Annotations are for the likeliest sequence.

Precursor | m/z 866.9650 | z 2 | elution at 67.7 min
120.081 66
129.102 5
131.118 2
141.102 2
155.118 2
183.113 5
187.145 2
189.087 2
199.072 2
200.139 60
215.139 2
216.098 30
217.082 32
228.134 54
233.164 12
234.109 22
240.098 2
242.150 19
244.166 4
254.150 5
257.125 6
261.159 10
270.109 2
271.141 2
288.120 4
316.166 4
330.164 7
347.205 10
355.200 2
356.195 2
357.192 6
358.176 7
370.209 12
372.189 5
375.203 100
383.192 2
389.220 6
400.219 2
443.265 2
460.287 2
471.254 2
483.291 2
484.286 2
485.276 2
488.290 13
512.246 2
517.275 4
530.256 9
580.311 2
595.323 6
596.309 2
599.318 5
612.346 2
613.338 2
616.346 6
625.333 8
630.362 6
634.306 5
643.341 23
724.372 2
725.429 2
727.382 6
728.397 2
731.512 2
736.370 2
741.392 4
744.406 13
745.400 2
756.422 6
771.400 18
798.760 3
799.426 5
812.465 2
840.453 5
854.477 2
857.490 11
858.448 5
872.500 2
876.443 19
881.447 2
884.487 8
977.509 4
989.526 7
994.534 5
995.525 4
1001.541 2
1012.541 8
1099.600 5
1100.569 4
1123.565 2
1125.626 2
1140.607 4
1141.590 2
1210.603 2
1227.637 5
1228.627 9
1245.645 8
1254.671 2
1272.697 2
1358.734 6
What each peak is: 234.109: y2, 634.306: y6, 876.443: y7, 989.526: y8, 1245.645: y10, 1358.734: y11, 228.134: b2, 375.203: b3, 488.290: b4, 616.346: b5, 744.406: b6, 857.490: b7, 216.098: y2-H2O, 217.082: y2-NH3, 330.164: y3-NH3, 1100.569: y9-NH3, 1227.637: y10-H2O, 1228.627: y10-NH3, 357.192: b3-H2O, 358.176: b3-NH3, 599.318: b5-NH3, 727.382: b6-NH3, 200.139: a2, 347.205: a3, 858.448: parent-NH3^2, 187.145: internal-TL-CO, 215.139: internal-TL, 233.164: internal-LF-CO, 242.150: internal-IQ, 257.125: internal-QQ, 261.159: internal-LF, 270.109: internal-EGT-H2O, 288.120: internal-EGT, 370.209: internal-IQQ, 372.189: internal-K[+114.0429]E, 389.220: internal-FIQ, 400.219: internal-GTLQ, 483.291: internal-IQQI, 484.286: internal-QIK[+114.0429], 485.276: internal-IK[+114.0429]E, 517.275: internal-FIQQ, 530.256: internal-K[+114.0429]EGT, 612.346: internal-QQIK[+114.0429], 120.081: imm F
Interpretation: NLFIQQIK[+114.0429]EGTLQS (prob. 99%)
Mods: a diglycine remnant of ubiquitin on K8
Molecular formula: C76H125N21O25
Mass error: -0.1 ppm
Intensity explained: 75%
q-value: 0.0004
From protein: Cyclic AMP-dependent transcription factor ATF-3 (Atf3, Q60765)
Protein's organism: Mus musculus
Precursor neutral mass: 1731.915 Da
Residues the ladder does not order: N1-L2, E9-L12, Q13-S14

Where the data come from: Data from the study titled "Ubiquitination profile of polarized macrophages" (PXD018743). Organism(s): Mus musculus. Conditions of this sample: material: macrophages; treatment: lipopolysaccharide; extract: K-ε-GG ubiquitin remnant peptide enrichment. The proteins underwent trypsin digestion. MS2 spectra: HCD, acquired on Q Exactive.